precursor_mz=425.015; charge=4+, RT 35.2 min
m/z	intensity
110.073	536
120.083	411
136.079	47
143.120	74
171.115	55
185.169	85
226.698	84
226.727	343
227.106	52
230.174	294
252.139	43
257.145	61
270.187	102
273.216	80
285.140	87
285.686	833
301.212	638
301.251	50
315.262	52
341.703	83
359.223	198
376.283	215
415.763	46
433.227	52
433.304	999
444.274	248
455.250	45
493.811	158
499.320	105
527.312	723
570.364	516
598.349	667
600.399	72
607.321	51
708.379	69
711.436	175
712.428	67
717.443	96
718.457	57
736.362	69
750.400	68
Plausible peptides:
- (+229.16)-APEALVGLFHGK(+229.16), 0.99
Modifications: a TMT 6/10/11-plex tag on the N-terminus and a TMT 6/10/11-plex tag on K12
Calculated mass: 1696.0078 Da
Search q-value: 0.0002
What each peak is: 110.07 (imm H), 120.08 (imm F), 143.12 (internal GL-CO), 171.12 (internal GL), 227.11 (internal PE), 230.17 (whole tag), 257.15 (internal FH-CO), 270.19 (internal LVG), 273.22 (a1), 285.14 (internal FH), 285.69 (y3++), 301.21 (b1), 359.22 (y4++), 376.28 (y1), 415.76 (y5++), 433.30 (y2), 444.27 (y6++), 455.25 (internal GLFH), 493.81 (y7++), 499.32 (a3), 527.31 (b3), 570.36 (y3), 598.35 (b4), 711.44 (b5), 712.43 (b5 iso1), 717.44 (y4), 718.46 (y4 iso1)

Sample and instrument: Organism(s): Arabidopsis thaliana. Sample conditions: material: whole seedlings. Protease used: trypsin. Mass spectrometer Q Exactive, fragmentation HCD.